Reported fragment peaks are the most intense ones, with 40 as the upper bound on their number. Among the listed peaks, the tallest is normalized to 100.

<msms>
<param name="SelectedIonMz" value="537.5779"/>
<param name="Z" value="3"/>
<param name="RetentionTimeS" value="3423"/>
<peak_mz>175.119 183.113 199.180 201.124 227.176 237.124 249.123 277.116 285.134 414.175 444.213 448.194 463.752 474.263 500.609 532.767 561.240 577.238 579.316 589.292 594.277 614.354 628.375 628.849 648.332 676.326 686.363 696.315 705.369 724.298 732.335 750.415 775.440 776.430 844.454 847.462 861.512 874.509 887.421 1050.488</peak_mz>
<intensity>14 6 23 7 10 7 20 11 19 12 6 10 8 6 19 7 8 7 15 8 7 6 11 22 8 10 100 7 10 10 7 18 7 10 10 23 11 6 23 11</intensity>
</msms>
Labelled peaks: 249.123 = a2, 277.116 = b2, 414.175 = internal-EFH, 444.213 = y8(2+), 448.194 = internal-FHY, 474.263 = y4, 561.240 = b4, 577.238 = internal-EFHY, 589.292 = y5, 594.277 = y10(2+), 676.326 = y6, 696.315 = a5, 724.298 = b5, 732.335 = y12(2+), 887.421 = y8, 1050.488 = y9
Candidate: FEFHYPNSDQAQK 0.99
Modified residues: none
Calculated monoisotopic mass: 1609.7161 Da
Share of listed intensity explained: 30%
Bonds covered: 8 of 12
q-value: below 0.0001
Taxon: Cricetulus griseus
Precursor neutral mass: 1609.712 Da
Order taken from the database: P6-N7, Q10-K13

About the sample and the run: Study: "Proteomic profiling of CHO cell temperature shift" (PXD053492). Sample origin: Cricetulus griseus. Conditions of this sample: strain: CHO-K1 (monoclonal antibody producing); material: cells; medium: SFM-II; treatment: 37 °C (no shift). Enzyme used for proteolysis: trypsin. For these measurements the instrument was Orbitrap Eclipse and fragmentation was done by HCD.